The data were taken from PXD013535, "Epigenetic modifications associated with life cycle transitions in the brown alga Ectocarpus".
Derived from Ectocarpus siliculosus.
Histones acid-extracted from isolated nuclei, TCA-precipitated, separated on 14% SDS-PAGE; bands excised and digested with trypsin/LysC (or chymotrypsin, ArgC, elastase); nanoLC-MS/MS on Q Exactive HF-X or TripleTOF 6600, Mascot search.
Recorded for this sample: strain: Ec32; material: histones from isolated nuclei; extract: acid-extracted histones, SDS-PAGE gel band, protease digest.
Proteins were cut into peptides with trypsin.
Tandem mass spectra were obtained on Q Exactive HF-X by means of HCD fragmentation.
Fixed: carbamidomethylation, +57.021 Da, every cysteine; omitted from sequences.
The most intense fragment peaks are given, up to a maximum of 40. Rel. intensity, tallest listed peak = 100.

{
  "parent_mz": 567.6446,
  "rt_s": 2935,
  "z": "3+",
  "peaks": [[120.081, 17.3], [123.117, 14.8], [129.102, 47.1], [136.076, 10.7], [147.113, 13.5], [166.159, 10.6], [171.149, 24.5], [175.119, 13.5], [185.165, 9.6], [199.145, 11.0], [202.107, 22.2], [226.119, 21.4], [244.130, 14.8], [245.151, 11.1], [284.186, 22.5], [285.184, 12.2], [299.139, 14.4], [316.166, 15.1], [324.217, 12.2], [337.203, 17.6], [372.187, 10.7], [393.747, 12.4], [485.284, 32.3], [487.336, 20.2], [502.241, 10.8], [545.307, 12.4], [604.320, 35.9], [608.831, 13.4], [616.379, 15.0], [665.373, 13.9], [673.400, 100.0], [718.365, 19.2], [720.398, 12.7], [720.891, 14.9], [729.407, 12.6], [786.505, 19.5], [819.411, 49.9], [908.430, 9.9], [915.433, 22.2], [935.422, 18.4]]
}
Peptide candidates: {"DKQLTAEEIGEALRK": 0.99}
PTMs: none
Formula: C72H125N21O26
Monoisotopic mass: 1699.9105 Da
Intensity explained: 43%
Fragment annotation:
m/z 129.102: y1-H2O
m/z 147.113: y1
m/z 226.119: b2-H2O
m/z 244.130: b2
m/z 337.203: y6²⁺
m/z 372.187: b3
m/z 393.747: y7²⁺
m/z 487.336: y4
m/z 608.831: y11²⁺
m/z 616.379: y5
m/z 665.373: y12²⁺
m/z 673.400: y6
m/z 720.398: y13-H2O²⁺
m/z 720.891: y13-NH3²⁺
m/z 729.407: y13²⁺